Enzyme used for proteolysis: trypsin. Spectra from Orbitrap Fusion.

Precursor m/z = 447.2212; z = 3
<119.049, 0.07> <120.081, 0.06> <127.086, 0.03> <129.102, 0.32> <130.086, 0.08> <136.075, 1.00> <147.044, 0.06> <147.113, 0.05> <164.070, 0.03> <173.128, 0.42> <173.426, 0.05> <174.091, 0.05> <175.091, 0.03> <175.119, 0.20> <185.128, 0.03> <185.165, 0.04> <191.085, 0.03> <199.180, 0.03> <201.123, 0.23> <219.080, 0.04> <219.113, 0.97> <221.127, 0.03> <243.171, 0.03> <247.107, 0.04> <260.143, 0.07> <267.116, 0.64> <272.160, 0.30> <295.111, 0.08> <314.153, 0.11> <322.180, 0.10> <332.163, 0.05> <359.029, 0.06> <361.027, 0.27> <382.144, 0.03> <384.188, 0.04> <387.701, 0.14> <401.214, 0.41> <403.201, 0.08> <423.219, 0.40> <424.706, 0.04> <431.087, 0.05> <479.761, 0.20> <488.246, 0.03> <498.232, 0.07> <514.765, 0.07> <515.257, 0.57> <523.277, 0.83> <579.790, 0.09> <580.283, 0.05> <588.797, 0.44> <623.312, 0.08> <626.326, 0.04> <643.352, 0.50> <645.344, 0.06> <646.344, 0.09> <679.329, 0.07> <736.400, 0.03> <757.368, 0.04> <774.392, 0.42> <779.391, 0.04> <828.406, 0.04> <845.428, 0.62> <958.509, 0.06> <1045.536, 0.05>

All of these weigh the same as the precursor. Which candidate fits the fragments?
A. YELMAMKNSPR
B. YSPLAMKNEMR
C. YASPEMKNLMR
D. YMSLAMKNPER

D (YMSLAMKNPER).

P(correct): 99%
Peak annotations: y1 at 175.12 | y3 at 401.21 | y4 at 515.26 | y5 at 643.35 | y5²⁺ at 322.18 | y6 at 774.39 | y6²⁺ at 387.70 | y7 at 845.43 | y7²⁺ at 423.22 | y8 at 958.51 | y8²⁺ at 479.76 | y9 at 1045.54 | y9²⁺ at 523.28 | y10²⁺ at 588.80 | b2 at 295.11 | b3 at 382.14 | y3-NH3 at 384.19 | y4-NH3 at 498.23 | y5-NH3 at 626.33 | y6-NH3 at 757.37 | y7-NH3 at 828.41 | y9-NH3²⁺ at 514.77 | y10-H2O²⁺ at 579.79 | y10-NH3²⁺ at 580.28 | a2 at 267.12 | internal SL-CO at 173.13 | internal LA at 185.13 | internal MS-CO at 191.09 | internal SL at 201.12 | internal MS at 219.08 | internal MK at 260.14 | internal SLA at 272.16 | internal MSL-H2O at 314.15 | internal MSL at 332.16 | internal MSLA at 403.20 | Y immonium at 136.08